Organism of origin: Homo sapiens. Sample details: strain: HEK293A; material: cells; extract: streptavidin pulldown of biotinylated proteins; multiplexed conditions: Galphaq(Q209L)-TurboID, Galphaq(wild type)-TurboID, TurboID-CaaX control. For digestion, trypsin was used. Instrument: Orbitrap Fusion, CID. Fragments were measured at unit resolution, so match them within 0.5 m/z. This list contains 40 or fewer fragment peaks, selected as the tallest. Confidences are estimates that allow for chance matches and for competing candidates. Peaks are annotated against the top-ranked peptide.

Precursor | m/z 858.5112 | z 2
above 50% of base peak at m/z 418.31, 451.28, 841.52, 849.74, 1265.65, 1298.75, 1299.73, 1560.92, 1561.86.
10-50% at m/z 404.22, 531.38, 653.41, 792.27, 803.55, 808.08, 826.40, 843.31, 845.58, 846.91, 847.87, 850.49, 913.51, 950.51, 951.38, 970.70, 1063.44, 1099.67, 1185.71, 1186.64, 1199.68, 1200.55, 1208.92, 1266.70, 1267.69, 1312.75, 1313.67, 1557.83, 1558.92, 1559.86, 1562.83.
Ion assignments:
- y1, 451.28
- y3, 653.41
- y5, 913.51
- y8, 1185.71
- y9, 1298.75
- b1, 418.31
- b2, 531.38
- b5, 803.55
- b6, 950.51
- b9, 1265.65
- precursor-H2O(2+), 849.74
- y8 iso1, 1186.64
- b9 iso1, 1266.70
Matches:
#1 [+304.2071]-IISGQFLSDK[+304.2071]: almost certain
Modified residues: a TMTpro tag on the N-terminus and a TMTpro tag on K10
Molecular formula: C66[13C]14H132N14[15N]4O22
Error: -2.1 ppm
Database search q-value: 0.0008
Protein: 1-phosphatidylinositol 4,5-bisphosphate phosphodiesterase beta-1 (PLCB1, Q9NQ66)
Protein's organism: Homo sapiens
Neutral mass: 1715.008 Da